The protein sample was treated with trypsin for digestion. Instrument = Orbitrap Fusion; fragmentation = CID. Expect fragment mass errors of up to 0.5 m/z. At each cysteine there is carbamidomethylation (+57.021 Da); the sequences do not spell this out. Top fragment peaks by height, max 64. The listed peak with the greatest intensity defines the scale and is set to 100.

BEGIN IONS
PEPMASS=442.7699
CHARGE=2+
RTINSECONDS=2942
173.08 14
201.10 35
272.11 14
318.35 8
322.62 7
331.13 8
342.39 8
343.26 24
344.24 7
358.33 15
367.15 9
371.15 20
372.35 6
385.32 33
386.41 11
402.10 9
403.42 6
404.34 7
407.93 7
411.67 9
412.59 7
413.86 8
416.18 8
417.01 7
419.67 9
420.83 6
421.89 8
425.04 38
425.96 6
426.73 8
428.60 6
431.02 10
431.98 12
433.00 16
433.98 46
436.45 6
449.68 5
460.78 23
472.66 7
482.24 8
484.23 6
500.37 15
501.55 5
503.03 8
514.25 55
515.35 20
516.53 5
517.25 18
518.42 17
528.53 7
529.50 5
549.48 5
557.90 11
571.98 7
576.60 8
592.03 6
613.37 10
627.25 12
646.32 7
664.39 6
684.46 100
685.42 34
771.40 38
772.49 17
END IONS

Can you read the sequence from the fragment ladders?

The precursor sits at m/z 442.7699 with charge 2+, so the neutral mass is 883.525 Da.

y ladder, starting at 19.018 for water plus a proton, read from the C-terminus:
y2 272.11: +253.09 = possibly P + R (order not shown)
y3 385.32: +113.21 = L/I
y4 514.25: +128.93 = E
y5 627.25: +113.00 = L/I
y6 684.46: +57.21 = G
y7 771.40: +86.94 = S
Delta (MH+ - last y): 113.13 = L/I

Take a proton (1.007) as the start and read the b series from the N-terminus:
b2 201.10: +200.09 = possibly A + E, or L/I + S, or T + V (order not shown)
b4 371.15: +170.05 = possibly A + V, or G + L/I (order not shown)
b5 500.37: +129.22 = E
b6 613.37: +113.00 = L/I
Mass difference, last b ion to MH+ minus H2O: 253.15 = possibly P + R (order not shown)

From these steps alone: LSGLEL<gap 253.09>. Leu and Ile weigh the same, so both are written L.

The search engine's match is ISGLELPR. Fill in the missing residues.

The gap of 253.09 is PR, calculated 253.154.
Whole peptide: calculated 883.513 Da, measured 883.525.

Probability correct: 99%
Peak labels:
a2: 173.08
b2: 201.10
y2: 272.11
y3-H2O: 367.15
b4: 371.15
y3: 385.32
y3 isotope: 386.41
p-H2O++: 433.98
b5-H2O: 482.24
b5: 500.37
b5 isotope: 501.55
y4: 514.25
y4 isotope: 515.35
b6: 613.37
y5: 627.25
y6: 684.46
y6 isotope: 685.42
y7: 771.40
y7 isotope: 772.49